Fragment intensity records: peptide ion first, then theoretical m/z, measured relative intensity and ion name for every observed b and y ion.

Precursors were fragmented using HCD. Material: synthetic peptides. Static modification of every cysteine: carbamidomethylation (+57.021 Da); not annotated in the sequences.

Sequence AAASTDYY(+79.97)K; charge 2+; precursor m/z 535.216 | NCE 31
143.081 100 b2
147.113 14 y1
214.119 28 b3
301.151 6 b4
385.144 6 y5 2+
390.142 34 y2
428.660 5 y6 2+
464.178 3 y7 2+
517.225 4 b6
553.206 37 y3
668.233 43 y4
769.280 64 y5
856.312 92 y6
927.350 85 y7
998.387 10 y8

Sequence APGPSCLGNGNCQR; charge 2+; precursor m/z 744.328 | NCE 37
169.097 32 b2
175.119 23 y1
226.119 29 b3
303.178 11 y2
463.208 10 y3
577.251 4 y4
631.772 27 y11 2+
634.273 32 y5
660.283 12 y12 2+
708.809 55 y13 2+
748.315 18 y6
805.337 100 y7
918.421 55 y8
1078.452 36 y9
1165.484 35 y10
1262.536 24 y11
1319.558 50 y12

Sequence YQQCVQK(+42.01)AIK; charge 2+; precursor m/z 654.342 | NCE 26
147.113 15 y1
260.197 7 y2
292.129 59 b2
331.234 9 y3
420.188 12 b3
444.752 2 y7 2+
489.229 3 b7 2+
501.340 12 y4
508.781 16 y8 2+
524.748 1 b8 2+
572.811 10 y9 2+
580.218 4 b4
629.398 24 y5
679.287 3 b5
728.466 19 y6
807.345 2 b6
888.497 48 y7
977.451 2 b7
1016.556 100 y8
1048.488 3 b8
1144.614 2 y9
1161.572 3 b9

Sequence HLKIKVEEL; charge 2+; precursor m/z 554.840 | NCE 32
132.102 26 y1
251.150 100 b2
360.250 16 b6 2+
424.771 41 b7 2+
489.293 86 b8 2+
617.350 16 y5
730.435 23 y6
858.529 87 y7
971.614 43 y8

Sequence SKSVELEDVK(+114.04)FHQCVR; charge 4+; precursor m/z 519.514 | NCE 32
175.119 14 y1
216.134 19 b2
266.142 3 b5 2+
274.187 4 y2
303.166 6 b3
322.684 1 b6 2+
350.171 8 y5 2+
396.542 4 y8 3+
402.235 15 b4
423.706 20 y6 2+
434.218 25 y3
477.898 1 y10 3+
505.260 1 b12 3+
531.277 52 b5
544.775 80 y7 2+
562.277 42 y4
594.309 50 y8 2+
634.312 3 b15 3+
644.361 27 b6
651.822 100 y9 2+
663.339 2 y15 3+
699.336 60 y5
716.344 56 y10 2+
772.886 22 y11 2+
773.404 20 b7
837.407 14 y12 2+
846.404 56 y6
888.431 11 b8
1088.542 11 y7
1187.610 2 y8

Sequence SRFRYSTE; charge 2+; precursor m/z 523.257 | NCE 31
148.060 75 y1
244.140 21 b2
249.108 64 y2
274.159 43 b4 2+
336.140 7 y3
355.690 11 b5 2+
399.206 18 b6 2+
449.730 39 b7 2+
479.741 11 y7 2+
547.310 7 b4
655.305 21 y5
802.373 100 y6

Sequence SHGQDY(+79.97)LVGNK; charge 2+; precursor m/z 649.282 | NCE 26
147.113 10 y1
225.098 76 b2
282.120 11 b3
318.177 26 y3
417.246 5 y4
525.205 5 b5
605.766 20 y10 2+
768.235 5 b6
773.359 12 y6
881.319 14 b7
888.386 5 y7
980.387 28 b8
1073.466 100 y9